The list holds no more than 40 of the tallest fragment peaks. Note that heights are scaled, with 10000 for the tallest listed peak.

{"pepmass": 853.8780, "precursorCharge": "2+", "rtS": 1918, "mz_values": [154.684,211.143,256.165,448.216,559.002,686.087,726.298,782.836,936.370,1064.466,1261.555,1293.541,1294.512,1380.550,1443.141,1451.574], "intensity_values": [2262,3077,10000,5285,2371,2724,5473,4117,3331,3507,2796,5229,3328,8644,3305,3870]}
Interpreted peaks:
b(3): 256.165
y(13): 1380.550
y(14)++: 726.298
y(4): 448.216
y(12): 1293.541
y(15)++: 782.836
y(14): 1451.574
y(9): 1064.466
y(8): 936.370
Candidate: AALASGGN(deam)KDEEDSEGR
Confidence: 85%
PTMs: deamidation on N8
Formula: C66H107N21O32
Theoretical neutral mass: 1705.7391 Da
Mass error: +1.4 ppm
Cleavages seen: 7 of 16

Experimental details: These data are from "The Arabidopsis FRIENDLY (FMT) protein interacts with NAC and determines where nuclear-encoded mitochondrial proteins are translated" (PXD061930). The sample comes from Arabidopsis thaliana. Enzyme used for proteolysis: trypsin. Measured on Q Exactive Plus.